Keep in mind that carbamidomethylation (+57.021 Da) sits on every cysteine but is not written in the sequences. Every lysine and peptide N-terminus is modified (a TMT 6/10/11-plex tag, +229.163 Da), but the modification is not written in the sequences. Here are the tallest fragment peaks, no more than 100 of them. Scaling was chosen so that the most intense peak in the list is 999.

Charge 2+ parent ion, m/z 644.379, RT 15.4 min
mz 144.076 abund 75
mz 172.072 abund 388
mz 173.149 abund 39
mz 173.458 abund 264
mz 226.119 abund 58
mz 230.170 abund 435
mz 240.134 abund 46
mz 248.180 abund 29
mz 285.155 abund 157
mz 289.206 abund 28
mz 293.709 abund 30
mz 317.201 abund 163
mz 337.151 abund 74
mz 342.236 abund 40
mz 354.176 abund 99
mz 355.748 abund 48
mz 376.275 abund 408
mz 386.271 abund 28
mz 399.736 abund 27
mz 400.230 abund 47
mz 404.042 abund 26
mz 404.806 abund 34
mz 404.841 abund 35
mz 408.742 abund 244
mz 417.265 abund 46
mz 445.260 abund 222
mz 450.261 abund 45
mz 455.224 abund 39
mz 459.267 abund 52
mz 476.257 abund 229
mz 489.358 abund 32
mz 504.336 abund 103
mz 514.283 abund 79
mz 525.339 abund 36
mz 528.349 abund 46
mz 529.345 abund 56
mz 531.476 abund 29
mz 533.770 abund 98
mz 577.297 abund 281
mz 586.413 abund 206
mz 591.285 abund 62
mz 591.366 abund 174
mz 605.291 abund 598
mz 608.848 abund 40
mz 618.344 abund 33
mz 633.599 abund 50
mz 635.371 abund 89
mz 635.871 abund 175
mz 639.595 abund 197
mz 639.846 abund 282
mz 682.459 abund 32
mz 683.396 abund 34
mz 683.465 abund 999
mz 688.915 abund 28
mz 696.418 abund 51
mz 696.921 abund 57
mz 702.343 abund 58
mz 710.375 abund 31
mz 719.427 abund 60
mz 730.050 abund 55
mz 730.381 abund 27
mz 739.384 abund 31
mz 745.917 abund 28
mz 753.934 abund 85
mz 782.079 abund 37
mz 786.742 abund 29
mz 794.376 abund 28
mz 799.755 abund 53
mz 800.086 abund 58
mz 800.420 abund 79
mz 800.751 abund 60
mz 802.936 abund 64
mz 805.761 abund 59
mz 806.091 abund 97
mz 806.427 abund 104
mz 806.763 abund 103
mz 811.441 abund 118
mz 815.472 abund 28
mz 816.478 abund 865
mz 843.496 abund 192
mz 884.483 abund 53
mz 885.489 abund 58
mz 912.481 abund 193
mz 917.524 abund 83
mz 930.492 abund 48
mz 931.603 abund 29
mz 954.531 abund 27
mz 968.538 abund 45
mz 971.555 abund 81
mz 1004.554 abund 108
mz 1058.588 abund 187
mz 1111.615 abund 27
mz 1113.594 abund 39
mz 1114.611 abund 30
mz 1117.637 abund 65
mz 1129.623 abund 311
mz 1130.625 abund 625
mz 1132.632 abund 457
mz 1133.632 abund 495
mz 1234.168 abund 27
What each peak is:
y4: 683.465
b3: 605.291
intact tag: 230.170
y1: 376.275
a3: 577.297
b2: 445.260
y3: 586.413
b6: 912.481
y5: 843.496
precursor-NH3++: 635.871
b1: 317.201
precursor-H2O++: 635.371
y6: 971.555
b4: 702.343
a6 iso1: 885.489
a6: 884.483
a2: 417.265
y4++: 342.236
y2: 489.358
a1: 289.206
y6-NH3: 954.531
Putative IDs:
- SQCPPIK [0.99]
PTMs: only the fixed ones; Matched intensity: 35%; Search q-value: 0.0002; Organism: Homo sapiens; Residues the ladder does not order: none

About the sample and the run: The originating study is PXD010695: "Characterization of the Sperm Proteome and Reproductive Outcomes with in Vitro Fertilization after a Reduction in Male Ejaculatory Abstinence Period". Origin (species): Homo sapiens. Experimental condition: material: sperm from semen; clinical group: normal. Enzyme used for proteolysis: trypsin. MS2 spectra: HCD, acquired on Orbitrap Fusion.